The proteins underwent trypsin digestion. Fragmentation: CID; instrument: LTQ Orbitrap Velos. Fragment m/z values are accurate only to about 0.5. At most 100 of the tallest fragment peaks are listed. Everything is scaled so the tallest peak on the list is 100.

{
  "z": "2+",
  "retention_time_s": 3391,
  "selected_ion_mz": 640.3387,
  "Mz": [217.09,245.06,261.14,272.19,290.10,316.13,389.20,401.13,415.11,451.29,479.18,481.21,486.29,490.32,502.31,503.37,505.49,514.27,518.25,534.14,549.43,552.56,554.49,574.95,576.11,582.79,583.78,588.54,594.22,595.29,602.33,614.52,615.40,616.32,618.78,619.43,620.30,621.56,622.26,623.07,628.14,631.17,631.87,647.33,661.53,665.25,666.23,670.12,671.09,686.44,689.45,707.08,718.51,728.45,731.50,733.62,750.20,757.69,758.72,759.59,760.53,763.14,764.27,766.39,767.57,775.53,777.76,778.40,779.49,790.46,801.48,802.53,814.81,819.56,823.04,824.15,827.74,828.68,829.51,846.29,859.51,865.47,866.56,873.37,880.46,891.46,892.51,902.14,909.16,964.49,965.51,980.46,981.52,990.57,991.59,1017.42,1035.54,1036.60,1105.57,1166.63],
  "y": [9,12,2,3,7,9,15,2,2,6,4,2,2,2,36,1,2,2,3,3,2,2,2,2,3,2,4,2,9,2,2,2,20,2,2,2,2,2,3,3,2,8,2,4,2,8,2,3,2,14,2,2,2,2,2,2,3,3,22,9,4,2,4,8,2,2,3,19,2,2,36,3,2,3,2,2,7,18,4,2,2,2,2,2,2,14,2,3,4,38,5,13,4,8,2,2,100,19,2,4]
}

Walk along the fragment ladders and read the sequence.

The uncharged mass of the precursor at m/z 640.3387 (2+) is 1278.663 Da.

y ions, from the C-terminus, starting at water plus a proton (19.018):
y2 290.10: +271.08 = a gap that may be C(+71.04) + P, or D + R (this step gives no order)
y3 389.20: +99.10 = V
y4 502.31: +113.11 = L/I
y5 615.40: +113.09 = L/I
y6 686.44: +71.04 = A
y7 801.48: +115.04 = D
y8 964.49: +163.01 = Y
y9 1035.54: +71.05 = A
y10 1166.63: +131.09 = M
Difference between MH+ and the last y ion: 113.04 = L/I

The b ions, taken from the N-terminus, build up from a proton (1.007):
b2 245.06: +244.05 = a gap that may be D + E, or F + P, or L/I + M, or M(+15.99) + P (this step gives no order)
b3 316.13: +71.07 = A
b4 479.18: +163.05 = Y
b5 594.22: +115.04 = D
b6 665.25: +71.03 = A
b7 778.40: +113.15 = L/I
b8 891.46: +113.06 = L/I
b9 990.57: +99.11 = V
Last b ion to whole peptide (MH+, less water): 271.09 = a gap that may be C(+71.04) + P, or D + R (this step gives no order)

So far the sequence reads LMAYDALLV<271.08>, with masses in place of the unread parts. Leu and Ile weigh the same, so both are written L.

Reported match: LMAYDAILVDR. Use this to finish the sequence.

271.08 Da is DR, whose residues add up to 271.128.
Total: 1278.664 Da calculated, 1278.663 Da from the precursor.

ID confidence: 0.99
Fragment ions: 217.09: a2, 245.06: b2, 272.19: y2-H2O, 290.10: y2, 316.13: b3, 389.20: y3, 451.29: a4, 479.18: b4, 502.31: y4, 503.37: y4 13C, 518.25: y9(2+), 583.78: y10(2+), 594.22: b5, 595.29: b5 13C, 615.40: y5, 616.32: y5 13C, 631.17: precursor-H2O(2+), 647.33: b6-H2O, 665.25: b6, 666.23: b6 13C, 686.44: y6, 778.40: b7, 779.49: b7 13C, 801.48: y7, 802.53: y7 13C, 891.46: b8, 892.51: b8 13C, 964.49: y8, 965.51: y8 13C, 990.57: b9, 991.59: b9 13C, 1035.54: y9, 1036.60: y9 13C, 1166.63: y10